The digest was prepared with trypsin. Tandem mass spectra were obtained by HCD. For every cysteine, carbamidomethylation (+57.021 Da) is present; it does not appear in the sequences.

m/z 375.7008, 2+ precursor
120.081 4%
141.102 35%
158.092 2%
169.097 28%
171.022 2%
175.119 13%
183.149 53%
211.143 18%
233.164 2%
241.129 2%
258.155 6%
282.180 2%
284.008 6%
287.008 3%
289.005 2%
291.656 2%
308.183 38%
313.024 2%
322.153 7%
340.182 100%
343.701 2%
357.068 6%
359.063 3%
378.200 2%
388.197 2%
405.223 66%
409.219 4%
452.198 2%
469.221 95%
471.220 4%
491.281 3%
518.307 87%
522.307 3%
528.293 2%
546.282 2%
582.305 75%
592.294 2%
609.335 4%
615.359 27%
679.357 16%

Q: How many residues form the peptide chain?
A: Number of residues: 6.

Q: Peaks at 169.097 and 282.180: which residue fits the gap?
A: Taking the difference yields 113.083, in agreement with leucine or isoleucine (L/I), residue mass 113.084.

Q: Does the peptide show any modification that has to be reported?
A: Affirmative: oxidation on M5.

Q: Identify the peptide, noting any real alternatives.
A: APIFM(ox)R
P(correct): 99%
Not ruled out: none found

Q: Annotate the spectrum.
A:
mz,ion
120.081,imm F
141.102,a2+
158.092,y1-NH3+
169.097,b2+
175.119,y1+
183.149,internal PI-CO
211.143,internal PI
258.155,y2-CH4SO+
282.180,b3+
291.656,y4++
308.183,y5-CH4SO++
322.153,y2+
340.182,y5++
343.701,precursor-CH4SO++
405.223,y3-CH4SO+
452.198,y3-NH3+
469.221,y3+
518.307,y4-CH4SO+
582.305,y4+
615.359,y5-CH4SO+
679.357,y5+

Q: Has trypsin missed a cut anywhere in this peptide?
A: The peptide contains none.

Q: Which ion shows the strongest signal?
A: The ion at m/z 340.182 is y5++, corresponding to the last 5 residues (PIFMR), charge 2+.

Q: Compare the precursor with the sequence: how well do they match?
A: Theory gives m/z 375.7020; the error is then -3.2 ppm.